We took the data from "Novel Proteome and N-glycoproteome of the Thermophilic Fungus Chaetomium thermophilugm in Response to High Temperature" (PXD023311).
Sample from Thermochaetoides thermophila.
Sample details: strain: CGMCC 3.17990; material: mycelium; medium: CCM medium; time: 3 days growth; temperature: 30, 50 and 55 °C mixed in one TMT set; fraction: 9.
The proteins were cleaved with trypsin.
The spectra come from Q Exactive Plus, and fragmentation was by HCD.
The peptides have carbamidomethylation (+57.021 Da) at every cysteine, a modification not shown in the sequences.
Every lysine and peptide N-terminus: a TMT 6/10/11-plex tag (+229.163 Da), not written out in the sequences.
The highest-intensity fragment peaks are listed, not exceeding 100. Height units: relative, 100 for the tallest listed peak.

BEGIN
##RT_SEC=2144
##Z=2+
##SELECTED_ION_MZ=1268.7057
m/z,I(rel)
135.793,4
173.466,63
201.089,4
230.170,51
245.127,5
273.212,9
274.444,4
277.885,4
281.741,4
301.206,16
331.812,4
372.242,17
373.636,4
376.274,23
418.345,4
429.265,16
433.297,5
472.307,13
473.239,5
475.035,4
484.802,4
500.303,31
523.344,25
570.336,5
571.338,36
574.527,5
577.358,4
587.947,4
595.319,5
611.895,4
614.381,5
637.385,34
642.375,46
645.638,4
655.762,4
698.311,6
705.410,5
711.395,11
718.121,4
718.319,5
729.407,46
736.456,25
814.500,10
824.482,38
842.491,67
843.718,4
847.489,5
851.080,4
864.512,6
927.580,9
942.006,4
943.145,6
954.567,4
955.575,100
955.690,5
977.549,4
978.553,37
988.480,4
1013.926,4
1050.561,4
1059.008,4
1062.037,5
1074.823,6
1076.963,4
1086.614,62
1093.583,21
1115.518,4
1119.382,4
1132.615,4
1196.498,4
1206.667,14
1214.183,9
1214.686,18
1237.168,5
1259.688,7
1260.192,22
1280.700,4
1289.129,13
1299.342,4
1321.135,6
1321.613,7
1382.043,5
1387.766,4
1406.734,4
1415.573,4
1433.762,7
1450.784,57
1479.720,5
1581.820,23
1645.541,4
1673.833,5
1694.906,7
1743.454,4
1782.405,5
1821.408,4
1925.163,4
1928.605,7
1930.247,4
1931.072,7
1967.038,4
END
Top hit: AAGAAASLIMPFLDNQVNFK
Probability correct: 99%
Calculated monoisotopic mass: 2535.3925 Da
Explained intensity: 70%
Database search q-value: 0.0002
Neutral mass: 2535.397 Da
Residues whose order the peaks leave open: P11-F12
Fragment annotation:
ion	m/z
cleaved tag	230.170
internal PF	245.127
a(1)	273.212
b(1)	301.206
b(2)	372.242
y(1)	376.274
b(3)	429.265
a(4)	472.307
internal PFLD	473.239
b(4)	500.303
y(2)	523.344
b(5)	571.338
a(6)	614.381
y(3)	637.385
b(6)	642.375
b(7)-H2O	711.395
b(7)	729.407
y(4)	736.456
a(8)	814.500
b(8)-H2O	824.482
b(8)	842.491
y(5)-NH3	847.489
y(5)	864.512
a(9)	927.580
b(9)	955.575
y(6)	978.553
b(10)	1086.614
y(7)	1093.583
y(8)	1206.667
p-H2O²⁺	1259.688
p-NH3²⁺	1260.192
y(10)-NH3	1433.762
y(10)	1450.784
y(11)	1581.820
y(12)	1694.906